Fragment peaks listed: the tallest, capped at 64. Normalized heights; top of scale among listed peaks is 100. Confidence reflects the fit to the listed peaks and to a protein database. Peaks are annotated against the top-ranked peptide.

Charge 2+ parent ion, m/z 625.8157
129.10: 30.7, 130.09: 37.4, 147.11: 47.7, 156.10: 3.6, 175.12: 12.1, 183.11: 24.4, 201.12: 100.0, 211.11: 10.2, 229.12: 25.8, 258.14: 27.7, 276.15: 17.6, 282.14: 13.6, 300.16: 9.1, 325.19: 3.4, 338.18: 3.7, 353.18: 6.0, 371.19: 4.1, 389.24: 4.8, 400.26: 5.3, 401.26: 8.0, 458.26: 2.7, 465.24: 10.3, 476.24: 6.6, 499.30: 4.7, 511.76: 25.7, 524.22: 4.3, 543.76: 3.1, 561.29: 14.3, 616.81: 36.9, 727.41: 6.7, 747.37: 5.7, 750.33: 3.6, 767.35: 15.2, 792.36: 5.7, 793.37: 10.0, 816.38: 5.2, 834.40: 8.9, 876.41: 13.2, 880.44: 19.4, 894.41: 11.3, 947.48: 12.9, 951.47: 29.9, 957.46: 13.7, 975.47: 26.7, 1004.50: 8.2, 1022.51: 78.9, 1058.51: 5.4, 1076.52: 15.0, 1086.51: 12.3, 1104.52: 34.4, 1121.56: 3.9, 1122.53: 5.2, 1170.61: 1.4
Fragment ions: 201.12 (a2) | 1022.51 (y9) | 147.11 (y1) | 130.09 (y1-NH3) | 616.81 (precursor-H2O^2) | 1104.52 (b10) | 129.10 (y1-H2O) | 951.47 (y8) | 258.14 (y2-H2O) | 975.47 (b9) | 229.12 (b2) | 511.76 (y9^2) | 880.44 (y7) | 276.15 (y2) | 1076.52 (a10) | 957.46 (b9-H2O) | 282.14 (b3-H2O) | 947.48 (a9) | 1086.51 (b10-H2O) | 211.11 (b2-H2O) | 300.16 (b3) | 1004.50 (y9-H2O) | 476.24 (y8^2) | 353.18 (b4-H2O) | 389.24 (y3) | 371.19 (b4)
Match: VEAAQAEYIEK
Estimated confidence: 0.95
Modified residues: none
Molecular formula: C55H87N13O20
Monoisotopic mass: 1249.6190 Da
Error: -1.7 ppm
Explained intensity: 76%
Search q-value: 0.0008
From protein: Propionyl-CoA carboxylase beta chain, mitochondrial (PCCB, P05166)
Location: 479-489
Species: Homo sapiens
Precursor neutral mass: 1249.617 Da
Termini: one end was not made by the enzyme
Residues the ladder does not order: V1-E2, Q5-Y8

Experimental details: The sample originates from Homo sapiens. The sample was digested using trypsin. Recorded with HCD fragmentation (instrument: Orbitrap Exploris 480).